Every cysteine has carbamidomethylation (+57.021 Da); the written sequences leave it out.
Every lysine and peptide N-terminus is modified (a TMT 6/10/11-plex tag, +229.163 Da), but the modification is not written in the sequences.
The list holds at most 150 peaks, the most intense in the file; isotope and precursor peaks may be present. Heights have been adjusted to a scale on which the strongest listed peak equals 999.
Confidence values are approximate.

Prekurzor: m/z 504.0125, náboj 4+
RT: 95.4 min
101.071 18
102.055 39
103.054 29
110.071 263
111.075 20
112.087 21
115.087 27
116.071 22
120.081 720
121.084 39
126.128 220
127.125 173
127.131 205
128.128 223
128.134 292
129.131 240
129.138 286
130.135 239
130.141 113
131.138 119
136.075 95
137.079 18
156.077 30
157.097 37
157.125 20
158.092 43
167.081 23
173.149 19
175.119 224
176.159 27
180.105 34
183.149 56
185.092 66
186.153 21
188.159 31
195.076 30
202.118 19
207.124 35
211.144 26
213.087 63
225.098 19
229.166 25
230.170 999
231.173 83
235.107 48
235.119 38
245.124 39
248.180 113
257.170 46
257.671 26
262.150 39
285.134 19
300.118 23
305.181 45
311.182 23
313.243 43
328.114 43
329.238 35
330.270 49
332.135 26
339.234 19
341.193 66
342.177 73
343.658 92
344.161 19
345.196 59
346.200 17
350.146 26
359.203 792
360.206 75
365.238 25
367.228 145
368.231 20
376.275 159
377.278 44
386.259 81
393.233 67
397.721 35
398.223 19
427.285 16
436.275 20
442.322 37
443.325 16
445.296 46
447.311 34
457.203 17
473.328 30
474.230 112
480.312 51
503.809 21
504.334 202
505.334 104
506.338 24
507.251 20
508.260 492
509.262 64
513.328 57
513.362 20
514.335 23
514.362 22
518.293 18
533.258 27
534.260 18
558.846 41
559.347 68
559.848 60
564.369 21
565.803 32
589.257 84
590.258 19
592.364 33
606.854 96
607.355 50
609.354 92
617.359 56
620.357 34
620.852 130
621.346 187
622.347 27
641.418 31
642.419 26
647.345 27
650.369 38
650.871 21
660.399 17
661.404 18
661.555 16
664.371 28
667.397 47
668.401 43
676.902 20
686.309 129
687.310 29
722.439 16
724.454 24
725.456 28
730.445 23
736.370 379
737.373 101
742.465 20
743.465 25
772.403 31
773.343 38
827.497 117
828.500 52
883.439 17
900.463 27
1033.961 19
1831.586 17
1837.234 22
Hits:
#1 YDLDFKSPDDPSR (confident)
Modified residues: only the fixed ones
Formula: C84[13C]8H139N19[15N]2O29
Calculated monoisotopic mass: 2012.0257 Da
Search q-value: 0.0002
Protein match: Alpha-enolase (Eno1, P17182)
Residues: 257-269
Measured neutral mass: 2012.021 Da
Residues the ladder does not order: none
Explained peaks: 112.087: imm(R-NH3), 120.081: imm(F), 121.084: imm(F) isotope, 126.128: reporter, 127.125: reporter, 127.131: reporter, 128.128: reporter, 128.134: reporter, 129.131: reporter, 129.138: reporter, 130.135: reporter, 130.141: reporter, 131.138: reporter, 136.075: imm(Y), 137.079: imm(Y) isotope, 157.097: internal-SP-CO, 158.092: y(1)-NH3, 167.081: internal-SP-H2O, 175.119: y(1), 180.105: y(3)(2+), 185.092: internal-SP, 213.087: internal-PD, 230.170: tag ion, 231.173: tag ion isotope, 245.124: y(2)-NH3, 262.150: y(2), 300.118: internal-SPD, 328.114: internal-PDD, 341.193: y(3)-H2O, 342.177: y(3)-NH3, 343.658: y(6)(2+), 344.161: y(6)(2+) isotope, 359.203: y(3), 360.206: y(3) isotope, 365.238: a(1), 393.233: b(1), 427.285: internal-KS-H2O, 445.296: internal-KS, 457.203: y(4)-NH3, 474.230: y(4), 505.334: internal-FK, 506.338: internal-FK isotope, 508.260: b(2), 509.262: b(2) isotope, 565.803: y(8)(2+), 589.257: y(5), 590.258: y(5) isotope, 592.364: internal-FKS, 620.357: internal-DFK, 620.852: b(6)(2+), 621.346: b(3), 622.347: b(3) isotope, 664.371: b(7)(2+), 686.309: y(6), 687.310: y(6) isotope, 736.370: b(4), 737.373: b(4) isotope, 773.343: y(7), 883.439: b(5)
Apparently also in the isolation window: VIAQTVYGAK [z=3] - 376.275: y(1), 442.322: b(2), 447.311: y(2), 504.334: y(3), 513.362: b(3), 641.418: b(4), 667.397: y(4), 742.465: b(5)

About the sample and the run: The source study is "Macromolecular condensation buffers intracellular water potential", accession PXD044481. The sample was prepared from Mus musculus. Sample details: material: primary lung fibroblasts; tmt channels: control, hypoosmotic, hyperosmotic, low temperature, high temperature (duplicates) mixed in one run. Proteins were subjected to digestion with trypsin. Fragmentation by HCD; spectra measured on Q Exactive.